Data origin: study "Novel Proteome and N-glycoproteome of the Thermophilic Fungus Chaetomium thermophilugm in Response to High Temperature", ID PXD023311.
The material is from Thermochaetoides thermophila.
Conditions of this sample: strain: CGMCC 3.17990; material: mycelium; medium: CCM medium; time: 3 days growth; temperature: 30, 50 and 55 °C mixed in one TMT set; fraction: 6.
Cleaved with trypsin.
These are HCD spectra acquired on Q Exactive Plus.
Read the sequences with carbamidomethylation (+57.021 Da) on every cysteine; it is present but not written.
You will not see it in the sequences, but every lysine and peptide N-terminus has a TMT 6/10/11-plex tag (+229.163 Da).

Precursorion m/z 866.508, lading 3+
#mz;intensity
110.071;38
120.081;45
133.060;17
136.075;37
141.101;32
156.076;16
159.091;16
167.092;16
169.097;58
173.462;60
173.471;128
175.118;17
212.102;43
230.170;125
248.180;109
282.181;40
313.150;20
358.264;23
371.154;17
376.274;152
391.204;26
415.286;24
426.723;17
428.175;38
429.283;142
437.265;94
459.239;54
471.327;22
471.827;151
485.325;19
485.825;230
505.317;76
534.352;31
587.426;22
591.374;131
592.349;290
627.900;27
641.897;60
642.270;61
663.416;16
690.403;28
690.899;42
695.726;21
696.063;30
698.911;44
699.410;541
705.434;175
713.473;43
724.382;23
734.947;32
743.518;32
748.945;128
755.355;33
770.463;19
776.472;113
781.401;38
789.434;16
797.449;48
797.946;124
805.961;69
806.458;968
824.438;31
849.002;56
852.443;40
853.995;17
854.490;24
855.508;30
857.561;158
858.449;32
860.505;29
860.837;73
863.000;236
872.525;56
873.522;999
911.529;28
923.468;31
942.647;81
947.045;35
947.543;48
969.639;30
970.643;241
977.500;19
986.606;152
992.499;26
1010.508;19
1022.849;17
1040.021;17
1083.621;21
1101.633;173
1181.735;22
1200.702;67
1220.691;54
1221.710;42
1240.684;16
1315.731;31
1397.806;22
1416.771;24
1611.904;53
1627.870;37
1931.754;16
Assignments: 376.27 [y1]; 505.32 [y2]; 592.35 [y3]; 705.43 [y4]; 776.47 [y5]; 873.52 [y6]; 437.27 [y6 2+]; 986.61 [y7]; 1101.63 [y8]; 1200.70 [y9]; 1315.73 [y10]; 1416.77 [y11]; 1627.87 [y13]; 587.43 [b1]; 743.52 [b3]; 857.56 [b4]; 429.28 [b4 2+]; 970.64 [b5]; 485.83 [b5 2+]; 534.35 [b6 2+]; 1181.74 [b7]; 591.37 [b7 2+]; 641.90 [b8 2+]; 1397.81 [b9]; 699.41 [b9 2+]; 748.95 [b10 2+]; 1611.90 [b11]; 806.46 [b11 2+]; 863.00 [b12 2+]; 911.53 [b13 2+]; 947.05 [b14 2+]; 358.26 [y1-H2O]; 855.51 [y6-H2O]; 1083.62 [y8-H2O]; 690.40 [b9-H2O 2+]; 690.90 [b9-NH3 2+]; 797.45 [b11-H2O 2+]; 797.95 [b11-NH3 2+]; 854.00 [b12-H2O 2+]; 854.49 [b12-NH3 2+]; 942.65 [a5]; 860.51 [parent-H2O 3+]; 860.84 [parent-NH3 3+]; 141.10 [internal PA-CO]; 169.10 [internal PA]; 212.10 [internal PN]; 282.18 [internal LPA]; 313.15 [internal PNT]; 428.18 [internal PNTD]; 642.27 [internal PNTDVD]; 230.17 [whole tag]; 947.54 [b14 2+ M+1]
Ranking:
1. KGVNLPNTDVDLPALSEK (almost certain)
Modifications: only the fixed ones; Elemental formula: C107[13C]12H200N25[15N]3O35; Calculated monoisotopic mass: 2596.5045 Da; Explained intensity: 79%; Observed mass: 2596.502 Da; Order not fixed by the main ion series: G2-V3